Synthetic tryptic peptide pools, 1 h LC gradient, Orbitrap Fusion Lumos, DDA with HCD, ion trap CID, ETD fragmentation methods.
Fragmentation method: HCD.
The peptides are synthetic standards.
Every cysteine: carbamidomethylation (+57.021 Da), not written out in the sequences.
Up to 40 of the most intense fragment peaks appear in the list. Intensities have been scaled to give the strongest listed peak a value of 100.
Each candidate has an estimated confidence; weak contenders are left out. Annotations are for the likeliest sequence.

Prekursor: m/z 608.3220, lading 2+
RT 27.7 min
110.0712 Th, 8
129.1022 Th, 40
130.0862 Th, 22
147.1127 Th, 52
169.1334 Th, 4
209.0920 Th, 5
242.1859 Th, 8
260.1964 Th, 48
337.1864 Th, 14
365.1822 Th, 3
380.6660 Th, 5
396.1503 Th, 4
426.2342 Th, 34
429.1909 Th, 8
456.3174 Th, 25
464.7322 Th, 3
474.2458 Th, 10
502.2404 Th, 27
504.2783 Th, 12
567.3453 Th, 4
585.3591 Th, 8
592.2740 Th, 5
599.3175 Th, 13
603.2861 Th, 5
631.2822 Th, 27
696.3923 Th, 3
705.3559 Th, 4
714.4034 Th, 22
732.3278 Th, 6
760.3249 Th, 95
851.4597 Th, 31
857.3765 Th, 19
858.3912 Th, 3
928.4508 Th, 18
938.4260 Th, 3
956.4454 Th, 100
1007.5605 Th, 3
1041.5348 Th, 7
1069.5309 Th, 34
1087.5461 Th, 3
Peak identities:
ion	m/z
y1	147.1127
y2	260.1964
y4	456.3174
y5	585.3591
y6	714.4034
y7	851.4597
y7++	426.2342
y9++	504.2783
b2	209.0920
b4	365.1822
b5	502.2404
b6	631.2822
b7	760.3249
b7++	380.6660
b8	857.3765
b8++	429.1909
b9	956.4454
b10	1069.5309
y1-H2O	129.1022
y1-NH3	130.0862
y2-H2O	242.1859
y5-H2O	567.3453
y6-H2O	696.3923
a4	337.1864
a5	474.2458
a6	603.2861
a7	732.3278
a9	928.4508
a10	1041.5348
prec-H2O++	599.3175
internal HEE	396.1503
H immonium	110.0712
b8 M+1	858.3912
Rank 1: [Gln->pyro-Glu]-QPGVHEEPVLK
Conf.: 99%
Lower-ranked matches: none close
Modifications: cyclisation to pyroglutamate on the N-terminus
Calculated monoisotopic mass: 1214.6295 Da
Error: -0.1 ppm
Backbone bonds with an ion: 8 of 10
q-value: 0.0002
Neutral mass: 1214.629 Da
Order not fixed by the main ion series: Q1-P2, G3-V4